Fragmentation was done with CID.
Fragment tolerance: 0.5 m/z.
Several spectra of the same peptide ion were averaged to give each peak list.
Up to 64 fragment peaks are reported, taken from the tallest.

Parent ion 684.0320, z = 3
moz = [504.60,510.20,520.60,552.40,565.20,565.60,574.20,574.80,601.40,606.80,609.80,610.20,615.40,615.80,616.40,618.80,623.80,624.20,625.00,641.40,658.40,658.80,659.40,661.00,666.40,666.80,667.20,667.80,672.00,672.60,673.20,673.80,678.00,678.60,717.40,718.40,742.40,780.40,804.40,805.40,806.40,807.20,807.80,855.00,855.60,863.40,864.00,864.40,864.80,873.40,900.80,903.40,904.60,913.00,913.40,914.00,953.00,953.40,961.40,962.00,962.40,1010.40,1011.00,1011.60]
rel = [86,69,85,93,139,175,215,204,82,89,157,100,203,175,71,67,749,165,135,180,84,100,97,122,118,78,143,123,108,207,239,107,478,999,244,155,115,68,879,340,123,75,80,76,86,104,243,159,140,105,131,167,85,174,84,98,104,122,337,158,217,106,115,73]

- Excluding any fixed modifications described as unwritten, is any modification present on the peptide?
  No reportable modification.

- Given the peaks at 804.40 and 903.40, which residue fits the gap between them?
  The residue matching the gap of 99.00 is valine (V), residue mass 99.07.

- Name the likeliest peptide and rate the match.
  KPVLETEVNHVSPLSDASK
Certainty: 99%
Competing matches: none found

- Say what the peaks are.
  b11++ 623.80, parent-H2O+++ 678.00, y7 717.40, y14++ 742.40, b7-NH3 780.40, y8 804.40, y8 iso1 805.40, y16++ 863.40, b16++ 873.40, y9 903.40, y9 iso1 904.60, y17++ 913.00, y18++ 961.40, b9 1010.40

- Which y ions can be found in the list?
  y7, y8, y9, y14, y16, y17 and y18.

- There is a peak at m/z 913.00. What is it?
  m/z 913.00 represents y17++, namely the last 17 residues (VLETEVNHVSPLSDASK), charge 2+.

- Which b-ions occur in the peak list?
  b9, b11 and b16.